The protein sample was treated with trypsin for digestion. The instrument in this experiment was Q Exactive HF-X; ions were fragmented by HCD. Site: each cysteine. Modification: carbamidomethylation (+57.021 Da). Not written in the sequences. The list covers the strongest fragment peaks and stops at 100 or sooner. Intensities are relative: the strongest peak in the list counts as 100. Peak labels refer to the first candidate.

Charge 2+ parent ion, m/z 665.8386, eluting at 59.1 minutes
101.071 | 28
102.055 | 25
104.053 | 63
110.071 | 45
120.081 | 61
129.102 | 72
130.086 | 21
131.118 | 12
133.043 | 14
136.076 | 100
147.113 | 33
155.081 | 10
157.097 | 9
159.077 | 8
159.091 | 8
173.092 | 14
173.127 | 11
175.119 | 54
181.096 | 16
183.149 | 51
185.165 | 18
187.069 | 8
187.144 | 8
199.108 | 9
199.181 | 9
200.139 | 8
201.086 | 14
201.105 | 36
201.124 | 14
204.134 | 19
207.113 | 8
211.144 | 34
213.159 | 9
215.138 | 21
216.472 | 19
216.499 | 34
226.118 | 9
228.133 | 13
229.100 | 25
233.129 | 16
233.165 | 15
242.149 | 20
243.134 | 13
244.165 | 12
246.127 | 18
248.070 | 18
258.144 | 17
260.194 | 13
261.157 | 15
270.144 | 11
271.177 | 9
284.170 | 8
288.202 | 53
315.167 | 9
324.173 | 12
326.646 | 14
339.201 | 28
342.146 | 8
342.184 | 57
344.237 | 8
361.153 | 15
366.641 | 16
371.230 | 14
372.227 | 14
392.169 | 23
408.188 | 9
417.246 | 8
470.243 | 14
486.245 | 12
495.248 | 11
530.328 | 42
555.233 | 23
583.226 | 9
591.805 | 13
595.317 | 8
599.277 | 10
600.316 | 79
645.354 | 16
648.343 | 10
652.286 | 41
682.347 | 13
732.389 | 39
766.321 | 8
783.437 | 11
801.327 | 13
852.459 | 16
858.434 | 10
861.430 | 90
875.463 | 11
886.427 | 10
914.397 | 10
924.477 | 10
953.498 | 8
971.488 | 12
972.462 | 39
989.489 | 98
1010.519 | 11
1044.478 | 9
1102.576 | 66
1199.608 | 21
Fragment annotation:
ion	m/z
y1	175.119
y2	288.202
y3	417.246
y4	530.328
y5	645.354
y6	732.389
y7	861.430
y8	989.489
y8++	495.248
y9	1102.576
y10++	600.316
b2	229.100
b3	342.184
b4	470.243
y2-NH3	271.177
y8-NH3	972.462
y8-H2O++	486.245
y10-NH3++	591.805
b3-H2O	324.173
a2	201.105
int(PLQ)	339.201
Imm-Q	101.071
Imm-E	102.055
Imm-M	104.053
Interpretation: MPLQESDIEIR, probability 0.99
Modified residues: none
Formula: C56H95N15O20S
Calculated monoisotopic mass: 1329.6599 Da
Error: +2.1 ppm
Measured neutral mass: 1329.663 Da
Residues the ladder does not order: none